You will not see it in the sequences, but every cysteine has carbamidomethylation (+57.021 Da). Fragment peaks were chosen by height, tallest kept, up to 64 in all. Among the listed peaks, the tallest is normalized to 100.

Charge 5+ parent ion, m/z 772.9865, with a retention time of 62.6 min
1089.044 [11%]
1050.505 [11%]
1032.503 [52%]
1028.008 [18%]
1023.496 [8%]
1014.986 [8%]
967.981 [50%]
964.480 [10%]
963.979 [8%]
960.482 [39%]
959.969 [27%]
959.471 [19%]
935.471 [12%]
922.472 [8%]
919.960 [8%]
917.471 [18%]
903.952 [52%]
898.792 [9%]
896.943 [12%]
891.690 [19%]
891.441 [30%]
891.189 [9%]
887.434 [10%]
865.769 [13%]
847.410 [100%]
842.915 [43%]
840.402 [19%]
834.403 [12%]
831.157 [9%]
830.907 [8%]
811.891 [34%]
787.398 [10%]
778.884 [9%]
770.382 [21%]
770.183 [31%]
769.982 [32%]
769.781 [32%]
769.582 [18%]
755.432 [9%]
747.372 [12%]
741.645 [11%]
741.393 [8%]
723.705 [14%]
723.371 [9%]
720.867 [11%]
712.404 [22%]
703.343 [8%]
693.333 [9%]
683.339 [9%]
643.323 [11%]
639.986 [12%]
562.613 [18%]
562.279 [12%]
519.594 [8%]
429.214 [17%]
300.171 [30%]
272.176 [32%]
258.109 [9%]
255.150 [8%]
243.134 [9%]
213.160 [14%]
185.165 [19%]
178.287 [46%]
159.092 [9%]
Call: unidentified

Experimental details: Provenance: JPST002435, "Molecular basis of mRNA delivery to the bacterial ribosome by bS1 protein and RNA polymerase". Origin (species): Escherichia coli. The study examines how the 30S ribosomal subunit is recruited to mRNAs by ribosomal protein bS1 and RNA polymerase, combining cryo-EM, single-molecule fluorescence and whole-cell cross-linking mass spectrometry. These runs are peptide size-exclusion fractions of one cross-linked E. coli sample enriched by RNA polymerase (RpoB) pull-down, each injected once or twice. Conditions of this sample: fraction: peptide SEC fraction 6. The proteins had been digested by trypsin. How were the spectra acquired? On Orbitrap Fusion Lumos, using HCD.